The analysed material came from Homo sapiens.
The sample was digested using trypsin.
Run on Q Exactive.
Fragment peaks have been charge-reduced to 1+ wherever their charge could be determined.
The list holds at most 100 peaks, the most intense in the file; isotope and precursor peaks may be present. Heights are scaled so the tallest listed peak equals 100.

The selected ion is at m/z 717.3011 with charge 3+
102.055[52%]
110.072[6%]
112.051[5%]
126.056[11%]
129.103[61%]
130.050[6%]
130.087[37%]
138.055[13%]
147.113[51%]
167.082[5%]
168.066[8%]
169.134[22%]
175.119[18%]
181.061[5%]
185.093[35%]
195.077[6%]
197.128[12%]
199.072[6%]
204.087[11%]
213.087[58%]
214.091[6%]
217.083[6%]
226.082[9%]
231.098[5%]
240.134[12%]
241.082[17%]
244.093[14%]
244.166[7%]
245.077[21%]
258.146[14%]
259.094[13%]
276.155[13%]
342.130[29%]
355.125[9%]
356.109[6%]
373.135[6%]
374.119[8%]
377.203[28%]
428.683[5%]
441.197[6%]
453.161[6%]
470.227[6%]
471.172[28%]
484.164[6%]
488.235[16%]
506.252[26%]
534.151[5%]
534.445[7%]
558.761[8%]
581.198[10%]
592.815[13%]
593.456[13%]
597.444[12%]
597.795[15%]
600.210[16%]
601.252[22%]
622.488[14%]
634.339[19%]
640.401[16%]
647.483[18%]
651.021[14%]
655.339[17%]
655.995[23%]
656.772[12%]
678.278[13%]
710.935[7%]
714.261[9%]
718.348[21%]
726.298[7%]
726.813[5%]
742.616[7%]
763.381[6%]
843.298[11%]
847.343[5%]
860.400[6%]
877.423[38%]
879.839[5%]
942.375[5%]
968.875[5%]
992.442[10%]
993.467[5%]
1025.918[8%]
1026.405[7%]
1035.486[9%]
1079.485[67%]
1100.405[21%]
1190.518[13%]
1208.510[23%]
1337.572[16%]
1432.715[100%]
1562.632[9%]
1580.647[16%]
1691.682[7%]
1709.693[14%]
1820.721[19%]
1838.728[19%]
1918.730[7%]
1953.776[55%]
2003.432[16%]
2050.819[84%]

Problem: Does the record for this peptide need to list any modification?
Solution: The answer is no.

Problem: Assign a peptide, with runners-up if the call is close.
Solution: VPDEEENEESDNEKETEK 99%

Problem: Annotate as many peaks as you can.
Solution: E immonium at 102.055; y1-18 at 129.103; y1-17 at 130.087; y1 at 147.113; a2 at 169.134; internal-PD-28 at 185.093; b2 at 197.128; internal-ES-18 at 199.072; internal-PD at 213.087; internal-PD M+1 at 214.091; internal-ES at 217.083; internal-EN-18 at 226.082; internal-ET at 231.098; internal-EE-18 at 241.082; internal-EN at 244.093; internal-DE at 245.077; y2-18 at 258.146; internal-EE at 259.094; y2 at 276.155; internal-PDE at 342.130; internal-EEN-18 at 355.125; internal-DEE-18 at 356.109; internal-EEN at 373.135; internal-DEE at 374.119; y3 at 377.203; b4 at 441.197; internal-PDEE at 471.172; y4-18 at 488.235; y4 at 506.252; internal-PDEEE at 600.210; y5 at 634.339; internal-PDEEEN at 714.261; y6 at 763.381; y7-17 at 860.400; y7 at 877.423; b8 at 942.375; y16-17(2+) at 968.875; y8 at 992.442; y17(2+) at 1025.918; y9 at 1079.485; y10-18 at 1190.518; y10 at 1208.510; y11 at 1337.572; y13-18 at 1562.632; y13 at 1580.647; y14-18 at 1691.682; y14 at 1709.693; y15-18 at 1820.721; y15 at 1838.728; y16 at 1953.776; y17 at 2050.819

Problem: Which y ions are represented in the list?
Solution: y1, y2, y3, y4, y5, y6, y7, y8, y9, y10, y11, y13, y14, y15, y16 and y17.

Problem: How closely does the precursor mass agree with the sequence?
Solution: m/z calculated: 717.3012. Resulting error: -0.2 ppm.